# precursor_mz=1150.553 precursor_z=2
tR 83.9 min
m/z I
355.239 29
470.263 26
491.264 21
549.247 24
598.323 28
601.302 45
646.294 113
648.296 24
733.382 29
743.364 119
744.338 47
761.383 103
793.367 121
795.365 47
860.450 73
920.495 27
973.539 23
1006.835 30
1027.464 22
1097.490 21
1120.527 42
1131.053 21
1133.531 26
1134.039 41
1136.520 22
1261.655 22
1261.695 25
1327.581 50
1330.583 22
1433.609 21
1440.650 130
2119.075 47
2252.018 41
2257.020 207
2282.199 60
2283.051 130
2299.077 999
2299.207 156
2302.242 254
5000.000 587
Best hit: ELYQNIVLSGGTTMFPGMADR - 0.90
PTMs: none
Theoretical neutral mass: 2299.0977 Da
Backbone bonds with an ion: 7 of 20
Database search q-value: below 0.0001
Neutral mass: 2299.091 Da
Residues whose order the peaks leave open: E1-N5, S9-M14, G17-R21
Annotation: 549.247 = y5, 646.294 = y6, 648.296 = b5, 743.364 = b6-H2O, 761.383 = b6, 793.367 = y7, 860.450 = b7, 973.539 = b8, 1327.581 = y13, 1440.650 = y14

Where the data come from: Source species: Adineta vaga. Bdelloid rotifer Adineta vaga was exposed to X-ray radiation and its soluble proteome was compared with non-irradiated animals at several times after irradiation. The aim was to find proteins induced by ionizing radiation, such as a horizontally acquired DNA ligase. Cleaved with trypsin. Instrument for these spectra: timsTOF Pro.